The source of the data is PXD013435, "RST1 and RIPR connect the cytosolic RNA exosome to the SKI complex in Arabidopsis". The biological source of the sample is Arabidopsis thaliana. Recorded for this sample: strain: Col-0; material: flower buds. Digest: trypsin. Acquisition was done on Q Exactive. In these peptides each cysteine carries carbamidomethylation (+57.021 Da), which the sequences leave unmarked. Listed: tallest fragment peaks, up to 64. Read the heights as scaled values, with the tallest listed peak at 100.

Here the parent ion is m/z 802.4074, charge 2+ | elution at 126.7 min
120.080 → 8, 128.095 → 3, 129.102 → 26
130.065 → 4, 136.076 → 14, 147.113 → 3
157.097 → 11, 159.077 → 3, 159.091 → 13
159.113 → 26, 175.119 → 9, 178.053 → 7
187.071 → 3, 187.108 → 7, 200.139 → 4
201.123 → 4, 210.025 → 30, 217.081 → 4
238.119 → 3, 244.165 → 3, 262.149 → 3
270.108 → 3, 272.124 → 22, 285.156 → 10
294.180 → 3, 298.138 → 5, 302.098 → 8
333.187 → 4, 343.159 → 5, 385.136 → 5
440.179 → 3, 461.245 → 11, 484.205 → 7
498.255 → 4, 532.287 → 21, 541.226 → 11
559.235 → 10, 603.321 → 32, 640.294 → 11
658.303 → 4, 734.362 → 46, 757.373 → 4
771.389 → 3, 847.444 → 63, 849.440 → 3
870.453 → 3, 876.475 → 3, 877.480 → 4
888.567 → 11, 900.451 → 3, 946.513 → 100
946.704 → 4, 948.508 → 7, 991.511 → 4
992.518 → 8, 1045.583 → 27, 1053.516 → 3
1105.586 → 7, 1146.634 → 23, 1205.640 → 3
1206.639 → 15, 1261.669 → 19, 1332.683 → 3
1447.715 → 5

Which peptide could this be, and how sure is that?
1. GVDADTVVLMAAQASR (99%)

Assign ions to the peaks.
175.119 is y1 | 262.149 is y2 | 333.187 is y3 | 461.245 is y4 | 532.287 is y5 | 603.321 is y6 | 734.362 is y7 | 847.444 is y8 | 946.513 is y9 | 1045.583 is y10 | 1146.634 is y11 | 1261.669 is y12 | 1332.683 is y13 | 1447.715 is y14 | 157.097 is b2 | 272.124 is b3 | 343.159 is b4 | 559.235 is b6 | 658.303 is b7 | 757.373 is b8 | 870.453 is b9 | 440.179 is b5-H2O | 541.226 is b6-H2O | 640.294 is b7-H2O | 129.102 is a2 | 159.077 is int(AS) | 187.071 is int(DA) | 201.123 is int(TV) | 217.081 is int(DT) | 302.098 is int(DAD)

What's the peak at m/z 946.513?
It is y9 at m/z 946.513: the last 9 residues (VLMAAQASR), charge 1+.